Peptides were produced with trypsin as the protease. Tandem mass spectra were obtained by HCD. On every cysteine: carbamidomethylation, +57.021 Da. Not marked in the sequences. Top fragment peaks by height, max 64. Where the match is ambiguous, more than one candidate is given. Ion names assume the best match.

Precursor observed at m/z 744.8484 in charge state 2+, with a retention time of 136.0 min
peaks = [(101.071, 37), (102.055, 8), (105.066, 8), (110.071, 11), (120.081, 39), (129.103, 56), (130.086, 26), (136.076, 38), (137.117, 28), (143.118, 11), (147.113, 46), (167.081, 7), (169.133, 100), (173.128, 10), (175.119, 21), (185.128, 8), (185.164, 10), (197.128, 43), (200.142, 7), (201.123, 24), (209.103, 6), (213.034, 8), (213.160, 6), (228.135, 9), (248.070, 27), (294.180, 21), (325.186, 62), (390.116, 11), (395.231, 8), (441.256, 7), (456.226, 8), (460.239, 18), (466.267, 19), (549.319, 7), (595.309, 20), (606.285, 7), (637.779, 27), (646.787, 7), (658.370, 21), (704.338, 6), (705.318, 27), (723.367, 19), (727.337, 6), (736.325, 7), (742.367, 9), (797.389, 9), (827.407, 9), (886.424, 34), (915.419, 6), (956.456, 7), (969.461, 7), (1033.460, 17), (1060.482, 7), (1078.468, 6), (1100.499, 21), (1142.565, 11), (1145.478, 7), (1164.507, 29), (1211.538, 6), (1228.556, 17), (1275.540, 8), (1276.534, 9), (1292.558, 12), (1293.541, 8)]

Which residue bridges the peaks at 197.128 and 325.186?
The distance between the peaks is 128.058, which fits the residue mass of glutamine (Q), 128.059.

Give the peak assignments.
imm Q = 101.07 | imm E = 102.06 | imm F = 120.08 | y1-H2O = 129.10 | y1-NH3 = 130.09 | imm Y = 136.08 | y1 = 147.11 | a2 = 169.13 | b2 = 197.13 | internal VQ = 228.14 | y2 = 294.18 | b3 = 325.19 | y3 = 395.23 | b4 = 456.23 | y4 = 466.27 | y5 = 595.31 | y10-H2O^2+ = 637.78 | y10^2+ = 646.79 | y6 = 723.37 | p-NH3^2+ = 736.33 | y7 = 886.42 | y8-CH4SO = 969.46 | y8 = 1033.46 | y9 = 1164.51 | y10-NH3 = 1275.54 | y10-NH3 iso1 = 1276.53 | y10 = 1292.56

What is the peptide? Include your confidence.
PVQMM[Oxidation]YQEATFK
How sure: confident, 99%
Alternatives: n/a

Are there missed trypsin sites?
None were missed.

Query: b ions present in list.
b2, b3 and b4.

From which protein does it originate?
Serpin B9 (SERPINB9, P50453), residues 194 to 205.